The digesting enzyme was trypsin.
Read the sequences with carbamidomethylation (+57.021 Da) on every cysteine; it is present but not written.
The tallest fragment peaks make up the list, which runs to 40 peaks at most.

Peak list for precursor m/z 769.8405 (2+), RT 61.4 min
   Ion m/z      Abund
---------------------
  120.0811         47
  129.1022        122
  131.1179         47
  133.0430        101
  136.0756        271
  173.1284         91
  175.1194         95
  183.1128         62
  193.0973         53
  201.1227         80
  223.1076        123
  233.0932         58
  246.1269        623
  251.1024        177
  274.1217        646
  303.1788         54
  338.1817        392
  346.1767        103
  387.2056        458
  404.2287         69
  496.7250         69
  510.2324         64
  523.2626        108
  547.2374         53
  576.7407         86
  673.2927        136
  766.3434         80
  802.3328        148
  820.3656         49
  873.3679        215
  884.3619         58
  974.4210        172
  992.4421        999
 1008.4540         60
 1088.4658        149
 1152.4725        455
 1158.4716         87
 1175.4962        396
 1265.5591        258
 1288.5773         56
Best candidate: CLLCPENEGYAGR, 0.99
Modifications: only the fixed ones; Chemical formula: C63H99N19O22S2; Calculated monoisotopic mass: 1537.6653 Da; Mass error: +0.7 ppm; Bond coverage: 7 of 12; Observed mass: 1537.666 Da; Residues whose order the peaks leave open: C1-L2, P5-E6, N7-E8, G9-Y10, A11-G12
Fragment matches: 133.0430 a_1, 136.0756 immonium Y, 175.1194 y_1, 246.1269 a_2, 274.1217 b_2, 303.1788 y_3, 387.2056 b_3, 496.7250 y_9++, 523.2626 y_5, 547.2374 b_4, 576.7407 y_10++, 766.3434 y_7, 992.4421 y_9, 1152.4725 y_10, 1265.5591 y_11